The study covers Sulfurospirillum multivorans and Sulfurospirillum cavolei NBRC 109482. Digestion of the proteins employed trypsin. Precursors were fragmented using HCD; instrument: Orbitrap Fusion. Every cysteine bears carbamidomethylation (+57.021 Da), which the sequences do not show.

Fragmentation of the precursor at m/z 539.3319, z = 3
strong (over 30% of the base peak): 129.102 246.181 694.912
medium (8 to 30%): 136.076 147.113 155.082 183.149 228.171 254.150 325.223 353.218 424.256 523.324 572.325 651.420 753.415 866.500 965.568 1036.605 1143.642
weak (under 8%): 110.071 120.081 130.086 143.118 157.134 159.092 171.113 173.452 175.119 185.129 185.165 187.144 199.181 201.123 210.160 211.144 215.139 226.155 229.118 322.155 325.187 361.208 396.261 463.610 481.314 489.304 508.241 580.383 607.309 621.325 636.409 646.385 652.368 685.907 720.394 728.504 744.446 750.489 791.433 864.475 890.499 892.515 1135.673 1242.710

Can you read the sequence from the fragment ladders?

A neutral mass of 1614.974 Da follows from the precursor at m/z 539.3319 with charge 3+.

y ions in order from the C-terminus, measured from water plus a proton (19.018):
y1 147.113: +128.095 = K
y2 246.181: +99.068 = V
y3 361.208: +115.027 = D
y4 489.304: +128.096 = K
y5 652.368: +163.064 = Y
y6 753.415: +101.047 = T
y7 866.500: +113.085 = L/I
y8 965.568: +99.068 = V
y9 1036.605: +71.037 = A
y10 1135.673: +99.068 = V
MH+ exceeds the last y ion by 480.31, corresponding to an unassigned stretch

Start at 1.007 (a proton) and follow the b series from the N-terminus:
b2 228.171: +227.164 = a gap that fits K + V (order open)
b3 325.223: +97.052 = P
b(n) 481.314: +156.091 = a gap that fits R, or G + V (order open)
b(n) 580.383: +99.069 = V
b(n) 651.420: +71.037 = A
b(n) 750.489: +99.069 = V

Putting the steps together: [227.164 Da]P[156.091 Da]VAVLTYKDVK. This is not a full sequence. I and L are not distinguished.

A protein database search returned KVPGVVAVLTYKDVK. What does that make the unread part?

227.164 = KV (calculated 227.163)
156.091 = GV (calculated 156.090)
The whole peptide comes to 1614.971 Da, against 1614.974 measured.

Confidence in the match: very high
Annotation: y1-H2O = 129.10, y13++ = 694.91, y2 = 246.18, int. VPG = 254.15, y7 = 866.50, y6 = 753.42, y9 = 1036.61, int. PGVVA = 424.26, y1 = 147.11, int. VPGV = 353.22, b2 = 228.17, y8 = 965.57, int. PG = 155.08, int. PGVVAV = 523.32, imm. Y = 136.08, b3 = 325.22, b7 = 651.42, y10 = 1135.67, y13+++ = 463.61, y5 = 652.37, y1-NH3 = 130.09, b8 = 750.49, b13++ = 685.91, y3 = 361.21, y4 = 489.30, b6 = 580.38, b2-H2O = 210.16, b5 = 481.31, b2-NH3 = 211.14, int. TYKD = 508.24, int. LT-CO = 187.14, int. VA-CO = 143.12, int. LT = 215.14, int. VA = 171.11, y12++ = 646.39, y14++ = 744.45